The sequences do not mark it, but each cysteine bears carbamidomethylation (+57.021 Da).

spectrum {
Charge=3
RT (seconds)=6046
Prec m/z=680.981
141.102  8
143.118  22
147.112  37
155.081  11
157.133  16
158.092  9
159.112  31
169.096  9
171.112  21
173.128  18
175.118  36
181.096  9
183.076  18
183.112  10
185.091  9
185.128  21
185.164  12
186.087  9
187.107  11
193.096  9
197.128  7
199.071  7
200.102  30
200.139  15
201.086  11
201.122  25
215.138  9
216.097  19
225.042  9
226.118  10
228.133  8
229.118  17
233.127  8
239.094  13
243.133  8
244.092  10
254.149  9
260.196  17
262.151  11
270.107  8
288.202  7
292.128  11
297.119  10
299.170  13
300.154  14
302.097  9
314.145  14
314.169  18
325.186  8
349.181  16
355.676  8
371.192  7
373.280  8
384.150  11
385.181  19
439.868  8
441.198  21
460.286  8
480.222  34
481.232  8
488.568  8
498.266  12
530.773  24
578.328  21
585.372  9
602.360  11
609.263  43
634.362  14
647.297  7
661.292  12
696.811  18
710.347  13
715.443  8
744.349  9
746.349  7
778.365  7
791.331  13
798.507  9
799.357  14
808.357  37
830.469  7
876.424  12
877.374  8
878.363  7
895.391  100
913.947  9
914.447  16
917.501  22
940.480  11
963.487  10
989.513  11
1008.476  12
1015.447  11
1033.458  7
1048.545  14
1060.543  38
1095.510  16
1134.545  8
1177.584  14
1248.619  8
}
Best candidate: AQNALEGDFSISQAEMSSR 99%
Formula: C83H133N25O33S; Theoretical neutral mass: 2039.9218 Da; Explained intensity: 37%; Bond coverage: 14 of 18; Protein match: ATP-binding cassette sub-family F member 1 (ABCF1, A0A671U290); Location: 281-299
Peaks accounted for: 158.092 y1-NH3; 175.118 y1; 183.076 b2-NH3; 200.102 b2; 262.151 y2; 297.119 b3-NH3; 299.170 NAL internal; 300.154 LEG internal; 302.097 EGD internal; 314.145 b3; 314.169 ALE internal; 349.181 y3; 371.192 ALEG internal; 385.181 b4; 480.222 y4; 498.266 b5; 609.263 y5; 791.331 y7-NH3; 799.357 b8; 808.357 y7; 877.374 y8-H2O; 878.363 y8-NH3; 895.391 y8; 1008.476 y9; 1015.447 b10-H2O; 1033.458 b10; 1095.510 y10

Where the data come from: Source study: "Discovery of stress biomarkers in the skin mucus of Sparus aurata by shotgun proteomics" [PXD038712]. Taxon: Sparus aurata. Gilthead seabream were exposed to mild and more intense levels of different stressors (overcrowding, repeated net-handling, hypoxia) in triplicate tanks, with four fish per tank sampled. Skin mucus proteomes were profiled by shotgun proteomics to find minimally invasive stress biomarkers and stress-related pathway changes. Conditions of this sample: material: skin mucus; treatment: hypoxia. The sample was digested using trypsin. Spectra were acquired on Q Exactive.